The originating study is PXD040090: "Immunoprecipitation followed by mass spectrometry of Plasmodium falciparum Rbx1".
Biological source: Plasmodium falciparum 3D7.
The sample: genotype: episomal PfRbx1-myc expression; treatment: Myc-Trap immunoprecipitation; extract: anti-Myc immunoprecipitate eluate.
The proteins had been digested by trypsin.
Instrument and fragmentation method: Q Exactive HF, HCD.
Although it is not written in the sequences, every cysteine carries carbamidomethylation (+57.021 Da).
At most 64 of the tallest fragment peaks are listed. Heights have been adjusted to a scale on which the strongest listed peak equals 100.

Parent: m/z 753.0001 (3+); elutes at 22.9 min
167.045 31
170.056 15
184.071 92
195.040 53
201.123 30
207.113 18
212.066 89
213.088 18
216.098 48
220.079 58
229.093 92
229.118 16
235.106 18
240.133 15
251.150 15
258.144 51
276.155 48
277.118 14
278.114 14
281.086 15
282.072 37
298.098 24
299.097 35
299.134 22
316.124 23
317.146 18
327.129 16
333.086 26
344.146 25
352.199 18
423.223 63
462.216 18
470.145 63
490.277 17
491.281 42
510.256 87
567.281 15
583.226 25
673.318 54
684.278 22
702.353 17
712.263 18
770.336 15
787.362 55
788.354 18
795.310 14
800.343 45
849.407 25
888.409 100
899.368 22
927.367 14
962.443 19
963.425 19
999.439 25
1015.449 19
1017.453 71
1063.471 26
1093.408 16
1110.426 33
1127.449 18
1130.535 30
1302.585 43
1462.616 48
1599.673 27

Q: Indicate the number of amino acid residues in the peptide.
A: 19 residues long.

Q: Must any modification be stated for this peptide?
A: Nope.

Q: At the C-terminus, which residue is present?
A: Lysine [K].

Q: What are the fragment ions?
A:
201.123 internal DI-CO
207.113 internal SF-CO
212.066 b2-NH3
216.098 internal SQ
229.093 b2
229.118 internal DI
235.106 internal SF
251.150 internal IH
258.144 y2-H2O
276.155 y2
277.118 internal FE
278.114 internal NY
298.098 internal HC
299.097 b3-NH3
299.134 internal SQT-H2O
316.124 b3
317.146 internal SQT
333.086 internal CGD
352.199 internal TIH
423.223 y3
470.145 internal HCGD
510.256 y4
673.318 y5
770.336 y6-NH3
787.362 y6
800.343 y13^2
888.409 y7
999.439 y8-H2O
1017.453 y8
1110.426 b10-NH3
1127.449 b10
1130.535 y9
1302.585 y11
1462.616 y12
1599.673 y13

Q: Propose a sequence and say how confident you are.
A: NNSQTIHCGDIETNYSFEK, firm, 99%